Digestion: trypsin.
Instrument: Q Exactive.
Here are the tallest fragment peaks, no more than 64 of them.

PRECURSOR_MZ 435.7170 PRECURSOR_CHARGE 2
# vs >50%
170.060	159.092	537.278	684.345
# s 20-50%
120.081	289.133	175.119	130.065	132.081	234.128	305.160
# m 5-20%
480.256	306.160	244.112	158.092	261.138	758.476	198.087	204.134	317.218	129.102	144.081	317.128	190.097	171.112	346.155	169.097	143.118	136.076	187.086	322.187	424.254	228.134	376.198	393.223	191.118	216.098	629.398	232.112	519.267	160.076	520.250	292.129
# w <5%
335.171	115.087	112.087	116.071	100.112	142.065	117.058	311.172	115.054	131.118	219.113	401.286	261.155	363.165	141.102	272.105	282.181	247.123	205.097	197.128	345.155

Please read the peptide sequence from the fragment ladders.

The precursor ion (m/z 435.7170, charge 2+) has a neutral mass of 869.419 Da.

y ions: C-terminus first, starting mass water plus a proton (19.018):
y1 175.119: +156.101 = R
y2 322.187: +147.068 = F
y3 393.223: +71.036 = A
y4 480.256: +87.033 = S
y5 537.278: +57.022 = G
y6 684.345: +147.067 = F
From the last y ion to the whole peptide (MH+): 186.08 = W

The match is the peptide WFGSAFR. Its calculated mass is 869.418 Da.

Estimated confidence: 0.99
What each peak is:
175.119  y1 +R
322.187  y2 +F
393.223  y3 +A
480.256  y4 +S
537.278  y5 +G
684.345  y6 +F
158.092  y1-NH3
305.160  y2-NH3
376.198  y3-NH3
519.267  y5-H2O
520.250  y5-NH3
306.160  a2
191.118  internal AF-CO
198.087  internal GSA-H2O
205.097  internal FG
216.098  internal GSA
219.113  internal AF
292.129  internal FGS
363.165  internal FGSA
112.087  imm. R-NH3
120.081  imm. F
159.092  imm. W